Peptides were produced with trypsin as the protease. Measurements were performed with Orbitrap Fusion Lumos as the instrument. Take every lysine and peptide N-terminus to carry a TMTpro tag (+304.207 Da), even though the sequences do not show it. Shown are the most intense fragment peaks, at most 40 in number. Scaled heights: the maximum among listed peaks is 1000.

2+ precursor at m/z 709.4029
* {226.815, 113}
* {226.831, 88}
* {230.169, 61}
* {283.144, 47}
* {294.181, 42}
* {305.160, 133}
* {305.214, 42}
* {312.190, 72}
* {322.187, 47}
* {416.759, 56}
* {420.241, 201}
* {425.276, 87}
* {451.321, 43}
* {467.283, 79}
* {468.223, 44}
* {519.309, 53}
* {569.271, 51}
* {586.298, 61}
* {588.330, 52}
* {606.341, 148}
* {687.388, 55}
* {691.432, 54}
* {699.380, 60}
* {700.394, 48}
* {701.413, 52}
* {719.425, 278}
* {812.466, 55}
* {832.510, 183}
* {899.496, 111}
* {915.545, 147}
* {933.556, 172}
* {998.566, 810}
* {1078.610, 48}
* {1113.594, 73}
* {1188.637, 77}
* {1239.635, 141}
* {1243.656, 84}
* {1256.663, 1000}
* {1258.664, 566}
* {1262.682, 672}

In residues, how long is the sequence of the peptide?
Length: 9 residues.

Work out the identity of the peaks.
322.187 y2 | 586.298 y4 | 699.380 y5 | 812.466 y6 | 899.496 y7 | 998.566 y8 | 420.241 b1 | 519.309 b2 | 606.341 b3 | 719.425 b4 | 832.510 b5 | 933.556 b6 | 305.160 y2-NH3 | 468.223 y3-NH3 | 569.271 y4-NH3 | 588.330 b3-H2O | 701.413 b4-H2O | 915.545 b6-H2O | 1078.610 b7-H2O | 691.432 a4 | 700.394 precursor-H2O 2+ | 305.214 whole tag

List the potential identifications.
DVSLLTYFR (near certain)

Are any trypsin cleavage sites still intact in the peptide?
None were missed.

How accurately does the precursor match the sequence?
A theoretical m/z of 709.4042 puts the error at -1.8 ppm.